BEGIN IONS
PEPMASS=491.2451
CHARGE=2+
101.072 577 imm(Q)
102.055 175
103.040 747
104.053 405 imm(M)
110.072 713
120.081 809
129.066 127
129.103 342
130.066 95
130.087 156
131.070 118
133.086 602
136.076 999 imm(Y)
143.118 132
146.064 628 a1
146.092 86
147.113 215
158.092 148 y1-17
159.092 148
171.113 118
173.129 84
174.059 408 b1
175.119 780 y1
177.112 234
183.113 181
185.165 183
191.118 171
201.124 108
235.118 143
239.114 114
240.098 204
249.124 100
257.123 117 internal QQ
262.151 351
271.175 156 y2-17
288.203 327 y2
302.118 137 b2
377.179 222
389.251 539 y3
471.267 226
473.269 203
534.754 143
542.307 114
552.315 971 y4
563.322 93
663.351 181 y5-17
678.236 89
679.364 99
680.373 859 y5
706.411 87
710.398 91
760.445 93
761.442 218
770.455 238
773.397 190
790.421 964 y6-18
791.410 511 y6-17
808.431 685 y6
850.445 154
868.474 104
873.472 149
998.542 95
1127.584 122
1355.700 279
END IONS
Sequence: [Acetyl]-MQQYTLR
P(correct): 0.99
PTMs: acetylation on the N-terminus
Formula: C42H68N12O13S
Matched intensity: 50%
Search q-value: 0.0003
Protein match: RNA-binding protein, putative (30M24.225, Q586R7)
Organism: Trypanosoma brucei
Neutral mass: 980.476 Da
Stretches of unproven order: none

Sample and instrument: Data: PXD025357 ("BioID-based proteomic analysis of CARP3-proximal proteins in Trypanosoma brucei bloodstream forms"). The sample under study is from Trypanosoma brucei. Proteins were digested with trypsin. Source instrument: Q Exactive. Charge deconvolution was applied to those fragments whose charge was readable.